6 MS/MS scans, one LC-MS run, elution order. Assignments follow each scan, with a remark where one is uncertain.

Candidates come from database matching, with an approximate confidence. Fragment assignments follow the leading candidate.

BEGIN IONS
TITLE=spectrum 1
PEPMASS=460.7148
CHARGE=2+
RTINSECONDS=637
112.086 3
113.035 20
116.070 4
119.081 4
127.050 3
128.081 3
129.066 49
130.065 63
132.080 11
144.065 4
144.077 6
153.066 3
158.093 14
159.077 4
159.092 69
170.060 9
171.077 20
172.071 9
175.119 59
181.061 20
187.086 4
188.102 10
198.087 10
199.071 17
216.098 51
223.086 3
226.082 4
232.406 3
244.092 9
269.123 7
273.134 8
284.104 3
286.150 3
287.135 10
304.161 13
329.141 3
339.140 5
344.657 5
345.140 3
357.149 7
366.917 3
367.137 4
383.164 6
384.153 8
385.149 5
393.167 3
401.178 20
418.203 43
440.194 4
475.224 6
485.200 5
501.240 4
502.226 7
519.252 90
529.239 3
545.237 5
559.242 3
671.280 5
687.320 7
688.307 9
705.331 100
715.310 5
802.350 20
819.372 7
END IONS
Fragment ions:
705.331,y5
519.252,y4
159.092,Imm-W
175.119,y1
216.098,b2
418.203,y3
802.350,y6-NH3
401.178,y3-NH3
199.071,b2-NH3
158.093,y1-NH3
304.161,y2
287.135,y2-NH3
188.102,a2
198.087,b2-H2O
688.307,y5-NH3
244.092,internal NE
687.320,y5-H2O
819.372,y6
502.226,y4-NH3
344.657,y5-NH3^2
385.149,b3-NH3
501.240,y4-H2O
226.082,internal NE-H2O
345.140,internal TNE
286.150,y2-H2O
112.086,Imm-R-NH3
Hits:
* TNWTNER, 98%
Molecular formula: C38H57N13O14 | Monoisotopic mass: 919.4148 Da | Intensity explained: 64% | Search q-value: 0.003 | Order not shown by the fragments: none

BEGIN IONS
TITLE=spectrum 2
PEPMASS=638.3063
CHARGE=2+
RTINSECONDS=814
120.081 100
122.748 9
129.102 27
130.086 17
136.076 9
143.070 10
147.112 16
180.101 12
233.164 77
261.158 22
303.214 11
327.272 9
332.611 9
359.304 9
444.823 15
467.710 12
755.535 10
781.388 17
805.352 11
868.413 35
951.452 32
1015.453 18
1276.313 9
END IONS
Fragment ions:
120.081,Imm-F
233.164,a2
868.413,y7
951.452,y8-CH4SO
129.102,y1-H2O
261.158,b2
1015.453,y8
130.086,y1-NH3
781.388,y6
147.112,y1
136.076,Imm-Y
Hits:
* FLM(ox)SAERYDK, 90%
Molecular formula: C56H86N14O18S | Monoisotopic mass: 1274.5965 Da | Intensity explained: 74% | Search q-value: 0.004 | Order not shown by the fragments: F1-L2, A5-D9

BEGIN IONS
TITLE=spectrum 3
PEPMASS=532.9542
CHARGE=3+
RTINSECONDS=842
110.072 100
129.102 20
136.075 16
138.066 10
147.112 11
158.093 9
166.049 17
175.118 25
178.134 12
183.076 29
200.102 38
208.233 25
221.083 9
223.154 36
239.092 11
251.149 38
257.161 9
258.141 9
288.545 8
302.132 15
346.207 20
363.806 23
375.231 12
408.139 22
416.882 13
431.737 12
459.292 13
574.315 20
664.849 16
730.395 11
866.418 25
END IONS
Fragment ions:
110.072,Imm-H
251.149,b2
200.102,internal QA
223.154,a2
175.118,y1
664.849,y12-H2O^2
375.231,y3
431.737,y7^2
730.395,y13^2
158.093,y1-NH3
Hits:
* HLQAAVDRTTELSR, 90%
Molecular formula: C66H113N23O23 | Monoisotopic mass: 1595.8380 Da | Intensity explained: 47% | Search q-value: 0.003 | Order not shown by the fragments: Q3-D7, R8-E11, L12-S13

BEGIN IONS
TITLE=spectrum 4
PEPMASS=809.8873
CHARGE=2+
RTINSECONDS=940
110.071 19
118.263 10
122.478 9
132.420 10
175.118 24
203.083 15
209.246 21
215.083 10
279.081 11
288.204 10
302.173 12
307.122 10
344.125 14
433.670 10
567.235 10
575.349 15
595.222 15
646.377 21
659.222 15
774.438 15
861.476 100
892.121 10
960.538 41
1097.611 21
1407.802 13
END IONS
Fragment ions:
861.476,y8
960.538,y9
175.118,y1
646.377,y6
1097.611,y10
110.071,Imm-H
774.438,y7
575.349,y5
595.222,b5-CH4SO
659.222,b5
344.125,b3-CH4SO
279.081,b2
215.083,b2-CH4SO
288.204,y2
Hits:
* MM(ox)ENHVSQASVTIR, 55%
* M(ox)MENHVSQASVTIR, 45%

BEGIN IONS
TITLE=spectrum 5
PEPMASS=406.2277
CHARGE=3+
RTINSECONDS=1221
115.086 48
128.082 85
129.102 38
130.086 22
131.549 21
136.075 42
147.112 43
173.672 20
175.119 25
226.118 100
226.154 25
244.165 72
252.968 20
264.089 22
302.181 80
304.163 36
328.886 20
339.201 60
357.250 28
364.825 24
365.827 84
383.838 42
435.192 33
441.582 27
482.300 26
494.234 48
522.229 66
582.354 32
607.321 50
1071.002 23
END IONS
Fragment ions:
244.165,y2
522.229,b4
339.201,internal LPQ
494.234,a4
147.112,y1
136.075,Imm-Y
129.102,y1-H2O
435.192,b3
582.354,y5
357.250,y3
226.154,y2-H2O
130.086,y1-NH3
Hits:
* YRDSLPQLPK, 99%
Molecular formula: C55H89N15O16 | Monoisotopic mass: 1215.6612 Da | Intensity explained: 40% | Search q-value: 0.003 | Order not shown by the fragments: Y1-D3, P6-Q7

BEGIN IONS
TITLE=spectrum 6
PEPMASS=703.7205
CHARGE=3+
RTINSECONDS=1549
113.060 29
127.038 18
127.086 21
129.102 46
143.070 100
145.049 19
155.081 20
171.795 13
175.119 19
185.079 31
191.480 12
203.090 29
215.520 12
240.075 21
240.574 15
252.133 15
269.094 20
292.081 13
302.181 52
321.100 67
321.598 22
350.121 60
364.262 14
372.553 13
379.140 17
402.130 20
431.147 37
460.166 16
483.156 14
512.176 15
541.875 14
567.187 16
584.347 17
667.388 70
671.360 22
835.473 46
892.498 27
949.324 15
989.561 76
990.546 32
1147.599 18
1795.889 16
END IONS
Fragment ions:
989.561,y11
667.388,y7
835.473,y9
892.498,y10
671.360,b7
175.119,y1
584.347,b6
252.133,internal GPP
Hits:
* KTSGPLSPPTGPPGPAPAGPAVR, 90%
Molecular formula: C94H153N27O28 | Monoisotopic mass: 2108.1378 Da | Intensity explained: 25% | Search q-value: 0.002 | Order not shown by the fragments: K1-L6, P8-P12, P15-A16, P17-V22

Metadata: The sample was prepared from Homo sapiens. Recorded for this sample: treatment: bait MBTPS1 (S1P); extract: co-immunoprecipitation. Proteins were subjected to digestion with trypsin. Instrument = TripleTOF 5600; fragmentation = HCD.